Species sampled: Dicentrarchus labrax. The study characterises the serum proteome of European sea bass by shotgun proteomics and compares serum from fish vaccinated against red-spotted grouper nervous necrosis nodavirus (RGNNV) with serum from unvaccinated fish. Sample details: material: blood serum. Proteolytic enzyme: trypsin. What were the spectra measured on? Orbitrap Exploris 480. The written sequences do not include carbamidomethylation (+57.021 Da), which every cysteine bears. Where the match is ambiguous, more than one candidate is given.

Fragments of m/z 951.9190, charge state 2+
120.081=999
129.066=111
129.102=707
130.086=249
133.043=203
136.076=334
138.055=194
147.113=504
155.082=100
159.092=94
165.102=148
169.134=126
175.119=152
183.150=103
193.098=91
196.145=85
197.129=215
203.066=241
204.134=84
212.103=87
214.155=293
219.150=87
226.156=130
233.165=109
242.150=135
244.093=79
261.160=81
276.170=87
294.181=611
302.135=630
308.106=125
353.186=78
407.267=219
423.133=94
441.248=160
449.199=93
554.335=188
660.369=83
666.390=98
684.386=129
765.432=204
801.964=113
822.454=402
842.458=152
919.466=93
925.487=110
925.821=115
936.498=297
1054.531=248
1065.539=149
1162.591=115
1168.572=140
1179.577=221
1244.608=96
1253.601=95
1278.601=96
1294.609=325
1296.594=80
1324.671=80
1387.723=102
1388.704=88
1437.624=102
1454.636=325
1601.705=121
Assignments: imm(F) at 120.081, y1-H2O at 129.102, y1-NH3 at 130.086, imm(C(cam)) at 133.043, y1 at 147.113, internal GP at 155.082, b2 at 203.066, internal PN at 212.103, internal FL-CO at 233.165, internal NE at 244.093, internal FL at 261.160, y2-H2O at 276.170, y2 at 294.181, b3 at 302.135, internal FC at 308.106, y3 at 407.267, internal FCD at 423.133, b4 at 449.199, y4 at 554.335, y6 at 765.432, y7 at 822.454, y8-NH3 at 919.466, y8 at 936.498, y9 at 1065.539, y10 at 1179.577, y11 at 1294.609, y12-NH3 at 1437.624, y12 at 1454.636, y13 at 1601.705
What it could be:
1) SDVFCDNENGPNFLFK - almost certain
Chemical formula: C84H119N21O28S
Matched intensity: 63%
Bonds covered: 13 of 15
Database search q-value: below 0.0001
Order not shown by the fragments: S1-D2, P11-N12